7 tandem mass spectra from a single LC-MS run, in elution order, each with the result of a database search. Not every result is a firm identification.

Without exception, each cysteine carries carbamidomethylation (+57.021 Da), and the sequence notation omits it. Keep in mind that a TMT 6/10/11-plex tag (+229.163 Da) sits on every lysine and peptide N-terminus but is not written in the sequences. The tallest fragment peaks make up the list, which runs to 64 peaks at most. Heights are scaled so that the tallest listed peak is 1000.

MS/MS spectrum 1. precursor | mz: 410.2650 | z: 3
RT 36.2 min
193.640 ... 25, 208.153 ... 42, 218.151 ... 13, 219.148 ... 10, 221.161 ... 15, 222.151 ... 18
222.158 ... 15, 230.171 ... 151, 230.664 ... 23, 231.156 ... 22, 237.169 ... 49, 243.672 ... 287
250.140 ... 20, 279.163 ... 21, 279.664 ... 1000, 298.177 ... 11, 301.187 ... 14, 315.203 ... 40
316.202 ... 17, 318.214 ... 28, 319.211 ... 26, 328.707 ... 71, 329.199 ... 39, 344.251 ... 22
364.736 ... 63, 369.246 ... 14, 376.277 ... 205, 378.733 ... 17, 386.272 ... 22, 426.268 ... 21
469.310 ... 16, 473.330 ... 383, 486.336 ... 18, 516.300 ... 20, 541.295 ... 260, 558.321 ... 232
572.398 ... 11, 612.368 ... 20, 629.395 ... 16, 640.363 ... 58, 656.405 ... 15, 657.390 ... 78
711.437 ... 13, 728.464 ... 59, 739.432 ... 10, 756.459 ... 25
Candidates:
1. RGDVVPK: 99%
Bond coverage: 6 of 6 | Measured neutral mass: 1227.773 Da
Peak labels: 193.640 -> b1^2+ | 222.151 -> b2^2+ | 230.171 -> whole tag | 237.169 -> y2^2+ | 279.664 -> b3^2+ | 329.199 -> b4^2+ | 376.277 -> y1 | 378.733 -> b5^2+ | 386.272 -> b1 | 426.268 -> b2-17 | 473.330 -> y2 | 541.295 -> b3-17 | 558.321 -> b3 | 572.398 -> y3 | 629.395 -> a4 | 640.363 -> b4-17 | 657.390 -> b4 | 728.464 -> a5 | 739.432 -> b5-17 | 756.459 -> b5

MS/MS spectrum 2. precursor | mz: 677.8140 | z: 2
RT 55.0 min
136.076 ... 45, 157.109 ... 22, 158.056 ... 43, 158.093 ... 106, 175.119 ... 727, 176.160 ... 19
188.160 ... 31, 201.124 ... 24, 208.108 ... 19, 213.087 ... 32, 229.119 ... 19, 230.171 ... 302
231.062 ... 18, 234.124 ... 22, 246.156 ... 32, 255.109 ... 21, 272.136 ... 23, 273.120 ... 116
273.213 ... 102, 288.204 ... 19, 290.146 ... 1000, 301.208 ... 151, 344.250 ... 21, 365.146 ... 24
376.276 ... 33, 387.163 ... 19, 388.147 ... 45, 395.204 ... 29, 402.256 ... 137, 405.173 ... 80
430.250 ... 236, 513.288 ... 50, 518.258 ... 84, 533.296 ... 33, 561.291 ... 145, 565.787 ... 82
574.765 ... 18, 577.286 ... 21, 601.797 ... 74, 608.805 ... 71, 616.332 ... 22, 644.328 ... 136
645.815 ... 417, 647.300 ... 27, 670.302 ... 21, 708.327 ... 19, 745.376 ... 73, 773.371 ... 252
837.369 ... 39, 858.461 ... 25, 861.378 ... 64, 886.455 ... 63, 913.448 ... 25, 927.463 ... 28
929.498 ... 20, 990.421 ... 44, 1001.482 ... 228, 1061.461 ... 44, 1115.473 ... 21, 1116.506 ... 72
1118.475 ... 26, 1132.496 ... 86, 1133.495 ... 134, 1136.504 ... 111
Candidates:
1. AEMM[+15.9949]ELN[+0.9840]DR: 80%
2. AEM[+15.9949]MELN[+0.9840]DR: 15%
Protein match: Glial fibrillary acidic protein (Gfap, P03995) | Measured neutral mass: 1353.613 Da
Peak labels under the best match: 157.109 -> y1-18 | 158.093 -> y1-17 | 175.119 -> y1 | 201.124 -> LN[+0.9840]-28 internal | 229.119 -> LN[+0.9840] internal | 230.171 -> whole tag | 231.062 -> N[+0.9840]D internal | 272.136 -> y2-18 | 273.120 -> y2-17 | 273.213 -> a1 | 290.146 -> y2 | 301.208 -> b1 | 387.163 -> y3-18 | 388.147 -> y3-17 | 402.256 -> a2 | 405.173 -> y3 | 430.250 -> b2 | 518.258 -> y4 | 533.296 -> a3 | 561.291 -> b3 | 644.328 -> b4-64 | 645.815 -> prec-64^2+ | 647.300 -> y5 | 708.327 -> b4 | 773.371 -> b5-64 | 837.369 -> b5 | 861.378 -> y7-64 | 886.455 -> b6-64 | 990.421 -> y8-64 | 1001.482 -> b7-64 | 1116.506 -> b8-64

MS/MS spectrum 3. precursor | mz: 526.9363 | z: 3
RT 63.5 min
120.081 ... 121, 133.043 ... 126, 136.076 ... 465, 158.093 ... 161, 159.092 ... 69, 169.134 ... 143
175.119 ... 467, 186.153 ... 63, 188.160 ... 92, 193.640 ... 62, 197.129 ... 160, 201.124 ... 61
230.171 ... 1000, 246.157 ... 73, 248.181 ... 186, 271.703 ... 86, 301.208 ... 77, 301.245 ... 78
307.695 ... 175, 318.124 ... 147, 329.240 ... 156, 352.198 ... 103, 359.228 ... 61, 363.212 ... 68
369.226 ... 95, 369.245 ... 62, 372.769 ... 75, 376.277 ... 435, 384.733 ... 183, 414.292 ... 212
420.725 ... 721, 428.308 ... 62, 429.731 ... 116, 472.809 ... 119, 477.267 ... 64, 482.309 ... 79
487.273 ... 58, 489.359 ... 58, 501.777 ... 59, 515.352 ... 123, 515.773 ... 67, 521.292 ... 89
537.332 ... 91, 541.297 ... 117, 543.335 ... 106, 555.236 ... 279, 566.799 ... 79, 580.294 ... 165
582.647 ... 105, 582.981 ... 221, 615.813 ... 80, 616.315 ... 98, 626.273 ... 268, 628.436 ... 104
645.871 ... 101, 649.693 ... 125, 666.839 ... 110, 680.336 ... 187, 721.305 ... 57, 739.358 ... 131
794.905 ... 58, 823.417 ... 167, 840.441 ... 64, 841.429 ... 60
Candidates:
1. RLDE[-18.0106]DLAGYCR: 60%
2. RLDED[-18.0106]LAGYCR: 15%
3. RLD[-18.0106]EDLAGYCR: 10%
Protein match: 2',3'-cyclic-nucleotide 3'-phosphodiesterase (Cnp, P16330) | Measured neutral mass: 1577.787 Da
Peak labels under the best match: 133.043 -> imm(C(cam)) | 136.076 -> imm(Y) | 158.093 -> y1-17 | 175.119 -> y1 | 193.640 -> b1^2+ | 230.171 -> whole tag | 307.695 -> b3^2+ | 318.124 -> y2-17 | 363.212 -> b4^2+ | 420.725 -> b5^2+ | 477.267 -> b6^2+ | 541.297 -> b8^2+ | 555.236 -> y4 | 626.273 -> y5 | 739.358 -> y6 | 823.417 -> b5-17 | 840.441 -> b5

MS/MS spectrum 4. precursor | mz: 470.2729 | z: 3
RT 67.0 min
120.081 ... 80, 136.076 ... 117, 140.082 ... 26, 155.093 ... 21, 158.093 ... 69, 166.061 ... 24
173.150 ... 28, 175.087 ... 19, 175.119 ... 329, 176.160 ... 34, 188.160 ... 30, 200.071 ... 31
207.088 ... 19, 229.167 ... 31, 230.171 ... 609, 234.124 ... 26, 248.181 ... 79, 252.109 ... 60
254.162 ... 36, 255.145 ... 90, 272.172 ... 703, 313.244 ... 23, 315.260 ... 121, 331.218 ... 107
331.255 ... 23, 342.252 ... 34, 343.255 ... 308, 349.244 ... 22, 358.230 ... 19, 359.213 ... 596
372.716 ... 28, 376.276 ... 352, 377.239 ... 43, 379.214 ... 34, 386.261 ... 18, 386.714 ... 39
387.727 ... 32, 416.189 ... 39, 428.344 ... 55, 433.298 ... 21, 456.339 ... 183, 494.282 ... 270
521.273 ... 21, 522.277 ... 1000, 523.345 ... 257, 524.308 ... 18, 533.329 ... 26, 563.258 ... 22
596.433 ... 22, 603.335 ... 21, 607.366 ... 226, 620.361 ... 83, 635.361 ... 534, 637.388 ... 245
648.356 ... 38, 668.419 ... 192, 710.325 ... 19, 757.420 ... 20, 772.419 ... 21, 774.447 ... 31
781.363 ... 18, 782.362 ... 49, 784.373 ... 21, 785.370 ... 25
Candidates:
1. EYIHNFK: 99%
Bond coverage: 6 of 6 | Measured neutral mass: 1407.797 Da
Peak labels: 120.081 -> imm(F) | 136.076 -> imm(Y) | 230.171 -> whole tag | 252.109 -> HN internal | 331.218 -> a1 | 359.213 -> b1 | 376.276 -> y1 | 379.214 -> y4-17^2+ | 386.714 -> b4^2+ | 387.727 -> y4^2+ | 494.282 -> a2 | 522.277 -> b2 | 523.345 -> y2 | 607.366 -> a3 | 620.361 -> y3-17 | 635.361 -> b3 | 637.388 -> y3 | 757.420 -> y4-17 | 772.419 -> b4 | 774.447 -> y4

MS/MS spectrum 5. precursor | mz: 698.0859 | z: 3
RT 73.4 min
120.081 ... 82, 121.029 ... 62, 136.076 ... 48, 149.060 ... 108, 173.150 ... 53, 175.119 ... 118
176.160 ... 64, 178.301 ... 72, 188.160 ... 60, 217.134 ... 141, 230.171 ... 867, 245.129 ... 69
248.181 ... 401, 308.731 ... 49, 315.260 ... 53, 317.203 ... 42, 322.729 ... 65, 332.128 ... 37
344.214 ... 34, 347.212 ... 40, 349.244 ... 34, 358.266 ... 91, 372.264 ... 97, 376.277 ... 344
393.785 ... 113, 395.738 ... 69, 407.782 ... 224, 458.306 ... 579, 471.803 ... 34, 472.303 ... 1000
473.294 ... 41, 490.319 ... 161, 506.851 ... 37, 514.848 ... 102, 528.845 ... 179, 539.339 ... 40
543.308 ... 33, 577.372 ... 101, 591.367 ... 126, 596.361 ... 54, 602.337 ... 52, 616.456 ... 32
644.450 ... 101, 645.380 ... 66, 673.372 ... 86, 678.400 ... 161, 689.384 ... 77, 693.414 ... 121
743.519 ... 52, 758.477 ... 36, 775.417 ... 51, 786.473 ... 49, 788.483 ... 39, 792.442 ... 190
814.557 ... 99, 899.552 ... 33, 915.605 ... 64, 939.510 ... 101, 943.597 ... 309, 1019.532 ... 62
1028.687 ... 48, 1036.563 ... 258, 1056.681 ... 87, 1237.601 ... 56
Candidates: none found
Measured neutral mass: 2091.236 Da

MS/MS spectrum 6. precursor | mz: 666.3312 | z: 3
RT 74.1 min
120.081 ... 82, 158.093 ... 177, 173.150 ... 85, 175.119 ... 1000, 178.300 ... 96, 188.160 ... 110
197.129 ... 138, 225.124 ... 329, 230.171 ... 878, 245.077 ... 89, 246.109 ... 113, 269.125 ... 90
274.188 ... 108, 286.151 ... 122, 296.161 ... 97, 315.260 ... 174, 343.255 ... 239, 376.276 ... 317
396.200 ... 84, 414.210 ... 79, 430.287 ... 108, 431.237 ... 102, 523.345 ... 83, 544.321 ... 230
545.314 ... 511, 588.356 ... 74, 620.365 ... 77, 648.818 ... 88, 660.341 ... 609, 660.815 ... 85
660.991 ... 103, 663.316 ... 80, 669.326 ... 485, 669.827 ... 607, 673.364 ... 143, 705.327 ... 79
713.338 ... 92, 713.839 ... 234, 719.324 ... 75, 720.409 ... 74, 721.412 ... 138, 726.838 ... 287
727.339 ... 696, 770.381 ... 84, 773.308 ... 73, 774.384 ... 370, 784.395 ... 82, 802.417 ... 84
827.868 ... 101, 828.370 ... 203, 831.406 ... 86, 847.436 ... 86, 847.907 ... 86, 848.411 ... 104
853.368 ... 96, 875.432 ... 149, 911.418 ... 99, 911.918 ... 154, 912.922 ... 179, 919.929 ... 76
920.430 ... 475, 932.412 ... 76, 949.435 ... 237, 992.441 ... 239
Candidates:
1. LSDDNTIGQEEIQQR with a sodium ion in place of a proton (+21.982 Da) (unlocalised): 90%
Protein match: Spectrin alpha chain, non-erythrocytic 1 (Sptan1, P16546) | Measured neutral mass: 1995.972 Da
Peak labels: 158.093 -> y1-17 | 175.119 -> y1 | 230.171 -> whole tag | 286.151 -> y2-17 | 315.260 -> a1 | 343.255 -> b1 | 414.210 -> y3-17 | 430.287 -> b2 | 431.237 -> y3 | 544.321 -> y4 | 545.314 -> b3 | 660.341 -> b4 | 660.815 -> y11-17^2+ | 669.326 -> y11^2+ | 669.827 -> y11^2+ M+1 | 673.364 -> y5 | 726.838 -> y12^2+ | 774.384 -> b5 | 827.868 -> y14^2+ | 847.436 -> a6 | 875.432 -> b6 | 992.441 -> y8-17

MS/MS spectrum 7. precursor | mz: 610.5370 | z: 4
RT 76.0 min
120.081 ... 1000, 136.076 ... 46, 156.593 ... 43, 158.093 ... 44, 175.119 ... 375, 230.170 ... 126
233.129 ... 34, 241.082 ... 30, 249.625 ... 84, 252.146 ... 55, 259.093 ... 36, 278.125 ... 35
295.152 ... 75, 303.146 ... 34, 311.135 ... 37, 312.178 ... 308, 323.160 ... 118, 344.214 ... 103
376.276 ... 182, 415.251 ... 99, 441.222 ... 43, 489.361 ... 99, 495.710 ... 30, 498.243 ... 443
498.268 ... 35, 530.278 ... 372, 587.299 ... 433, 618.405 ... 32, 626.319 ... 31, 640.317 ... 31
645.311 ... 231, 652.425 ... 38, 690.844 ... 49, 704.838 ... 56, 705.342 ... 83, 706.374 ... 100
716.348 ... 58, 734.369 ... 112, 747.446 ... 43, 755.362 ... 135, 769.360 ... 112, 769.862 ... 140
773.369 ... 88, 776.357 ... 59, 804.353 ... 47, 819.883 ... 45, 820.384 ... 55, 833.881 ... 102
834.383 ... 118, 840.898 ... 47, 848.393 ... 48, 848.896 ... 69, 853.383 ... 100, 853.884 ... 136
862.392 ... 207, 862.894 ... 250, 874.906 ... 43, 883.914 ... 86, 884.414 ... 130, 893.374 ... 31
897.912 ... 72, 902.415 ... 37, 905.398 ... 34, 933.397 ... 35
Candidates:
1. NAN[+0.9840]GFPYREEEEGAFGEHR: 99%
Bond coverage: 15 of 18 | Protein match: Microtubule-associated protein 2 (Map2, P20357) | Measured neutral mass: 2438.119 Da
Peak labels: 120.081 -> imm(F) | 136.076 -> imm(Y) | 156.593 -> y2^2+ | 158.093 -> y1-17 | 175.119 -> y1 | 230.170 -> whole tag | 241.082 -> EE-18 internal | 249.625 -> y4^2+ | 259.093 -> EE internal | 295.152 -> y2-17 | 312.178 -> y2 | 323.160 -> y5^2+ | 344.214 -> b1 | 415.251 -> b2 | 441.222 -> y3 | 498.243 -> y4 | 530.278 -> b3 | 587.299 -> b4 | 640.317 -> b9^2+ | 645.311 -> y5 | 704.838 -> b10^2+ | 705.342 -> b10^2+ M+1 | 706.374 -> a5 | 716.348 -> y6 | 734.369 -> b5 | 755.362 -> y7-18 | 769.360 -> b11^2+ | 769.862 -> b11^2+ M+1 | 773.369 -> y7 | 804.353 -> PYREEE internal | 833.881 -> b12^2+ | 834.383 -> b12^2+ M+1 | 853.383 -> y14^2+ | 853.884 -> b13-17^2+ | 862.392 -> b13^2+ | 862.894 -> b13^2+ M+1 | 897.912 -> b14^2+ | 902.415 -> y8

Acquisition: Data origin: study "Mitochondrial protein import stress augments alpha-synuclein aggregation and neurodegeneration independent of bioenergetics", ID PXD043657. In terms of species, the sample is from Mus musculus. Proteins were subjected to digestion with trypsin. Tandem mass spectra were obtained on Orbitrap Fusion Lumos.